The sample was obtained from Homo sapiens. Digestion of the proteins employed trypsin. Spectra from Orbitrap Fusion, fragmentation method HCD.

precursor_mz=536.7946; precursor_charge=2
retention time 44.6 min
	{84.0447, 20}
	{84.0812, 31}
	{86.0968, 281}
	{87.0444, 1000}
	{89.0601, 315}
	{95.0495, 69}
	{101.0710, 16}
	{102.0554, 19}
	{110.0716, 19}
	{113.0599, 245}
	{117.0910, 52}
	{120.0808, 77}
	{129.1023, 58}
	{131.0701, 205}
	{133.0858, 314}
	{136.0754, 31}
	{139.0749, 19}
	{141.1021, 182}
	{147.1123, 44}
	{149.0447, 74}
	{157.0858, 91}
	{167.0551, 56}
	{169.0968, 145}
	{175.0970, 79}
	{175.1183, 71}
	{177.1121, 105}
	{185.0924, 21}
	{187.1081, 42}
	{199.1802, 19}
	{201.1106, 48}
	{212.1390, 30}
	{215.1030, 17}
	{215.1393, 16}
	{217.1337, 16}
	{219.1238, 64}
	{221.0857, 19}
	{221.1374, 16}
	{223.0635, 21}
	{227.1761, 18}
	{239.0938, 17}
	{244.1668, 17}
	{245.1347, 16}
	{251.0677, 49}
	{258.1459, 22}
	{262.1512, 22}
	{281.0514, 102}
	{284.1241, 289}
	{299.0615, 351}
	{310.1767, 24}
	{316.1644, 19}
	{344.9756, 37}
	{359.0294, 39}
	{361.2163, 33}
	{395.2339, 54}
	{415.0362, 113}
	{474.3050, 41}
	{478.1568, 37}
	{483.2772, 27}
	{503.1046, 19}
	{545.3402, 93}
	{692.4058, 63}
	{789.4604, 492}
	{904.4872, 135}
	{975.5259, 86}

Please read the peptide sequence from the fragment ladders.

Neutral mass 1071.575 Da (precursor m/z 536.7946, 2+).

y ladder (C-terminus first), start = water + proton (19.018):
y1 175.1183: +156.1005 = R
y2 262.1512: +87.0329 = S
y3 361.2163: +99.0651 = V
y4 474.3050: +113.0887 = L/I
y5 545.3402: +71.0352 = A
y6 692.4058: +147.0656 = F
y7 789.4604: +97.0546 = P
y8 904.4872: +115.0268 = D
y9 975.5259: +71.0387 = A
Remainder from the last y ion to MH+: 97.06 = P

b series, reading in from the N-terminus, initial value a proton (1.007):
b2 169.0968: +168.0895 = a gap that could be A + P
b3 284.1241: +115.0273 = D

The spectrum matches PADPFAIVSR, whose calculated mass is 1071.571 Da. The steps do not tell L from I, so the letters chosen there are not shown by the ladders.

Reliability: 99%
Identified fragments:
immonium L/I	86.0968
immonium F	120.0808
a2	141.1021
b2	169.0968
y1	175.1183
y2	262.1512
b3	284.1241
int(PFA)	316.1644
y3	361.2163
y7^2+	395.2339
y4	474.3050
y5	545.3402
y6	692.4058
y7	789.4604
y8	904.4872
y9	975.5259